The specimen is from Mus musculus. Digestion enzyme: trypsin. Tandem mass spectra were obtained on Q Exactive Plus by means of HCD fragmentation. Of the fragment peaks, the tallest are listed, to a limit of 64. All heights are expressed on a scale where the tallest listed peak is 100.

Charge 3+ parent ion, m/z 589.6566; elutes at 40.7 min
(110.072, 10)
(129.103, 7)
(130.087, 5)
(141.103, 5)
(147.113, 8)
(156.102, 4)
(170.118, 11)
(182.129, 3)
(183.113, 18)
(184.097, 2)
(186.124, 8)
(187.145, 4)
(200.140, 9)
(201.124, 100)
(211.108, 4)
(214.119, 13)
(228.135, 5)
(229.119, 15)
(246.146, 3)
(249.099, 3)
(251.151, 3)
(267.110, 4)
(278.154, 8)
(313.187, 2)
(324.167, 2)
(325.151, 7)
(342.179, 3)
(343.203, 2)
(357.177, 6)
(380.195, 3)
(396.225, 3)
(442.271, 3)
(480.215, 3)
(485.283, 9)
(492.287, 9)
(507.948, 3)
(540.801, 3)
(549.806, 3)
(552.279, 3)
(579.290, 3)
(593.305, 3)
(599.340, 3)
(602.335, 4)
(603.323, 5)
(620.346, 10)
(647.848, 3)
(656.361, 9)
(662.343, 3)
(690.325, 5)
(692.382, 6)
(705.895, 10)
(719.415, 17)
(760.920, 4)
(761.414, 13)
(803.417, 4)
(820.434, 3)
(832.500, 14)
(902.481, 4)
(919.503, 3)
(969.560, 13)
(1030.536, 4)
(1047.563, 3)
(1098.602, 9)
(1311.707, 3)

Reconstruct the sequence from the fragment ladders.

The precursor appears at m/z 589.6566 with charge 3+; its neutral mass is 1765.948 Da.

The y series is read from the C-terminus and starts from water plus a proton (19.018):
y1 147.113: +128.095 = K
y2 278.154: +131.041 = M
y? 492.287: +214.133 = a gap that fits L/I + T (order open)
y? 620.346: +128.059 = Q
y? 719.415: +99.069 = V
y? 832.500: +113.085 = L/I
y? 969.560: +137.060 = H
y? 1098.602: +129.042 = E
y? 1311.707: +213.105 = a gap that fits G + R, or N + V (order open)
Between the last y ion and the whole peptide (MH+): 455.25 = a gap, left open

b series from the N-terminal end, starting value H+ (1.007):
b2 229.119: +228.112 = a gap that fits D + L/I, or E + V, or M + P (order open)
b3 357.177: +128.058 = Q

Joining the ladders at b 357.177 and y 1311.707: 99.08 = V

That gives {228.112}QV{213.105}EHLVQ{214.133}MK; these steps do not settle the rest. Leu and Ile weigh the same, so both are written L.

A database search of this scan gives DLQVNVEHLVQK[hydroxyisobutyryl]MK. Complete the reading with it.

228.112 Da is DL, whose residues add up to 228.111.
213.105 Da is NV, whose residues add up to 213.111.
214.133 Da is K[hydroxyisobutyryl], whose residues add up to 214.132.
Total: 1765.940 Da calculated, 1765.948 Da from the precursor.

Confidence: fairly high, 90%
Fragment ions: y1 +K 147.113, y2 +M 278.154, y3 +K[hydroxyisobutyryl] 492.287, y4 +Q 620.346, y5 +V 719.415, y6 +L 832.500, y7 +H 969.560, y7++ 485.283, y8 +E 1098.602, y8++ 549.806, y9++ +V 599.340, y10 +N 1311.707, y10++ 656.361, y11++ +V 705.895, b2 +DL 229.119, b3 +Q 357.177, y1-H2O 129.103, y1-NH3 130.087, y4-H2O 602.335, y4-NH3 603.323, y8-H2O++ 540.801, y10-NH3++ 647.848, y12-H2O++ 760.920, y12-NH3++ 761.414, b2-H2O 211.108, b5-H2O 552.279, b9-H2O 1030.536, a2 201.124, internal VN-CO 186.124, internal QV-CO 200.140, internal VN 214.119, internal QV 228.135, internal EH-H2O 249.099, internal HL 251.151, internal EH 267.110, internal VNV 313.187, internal QVN 342.179, internal EHL 380.195, internal VQK[hydroxyisobutyryl] 442.271, imm. H 110.072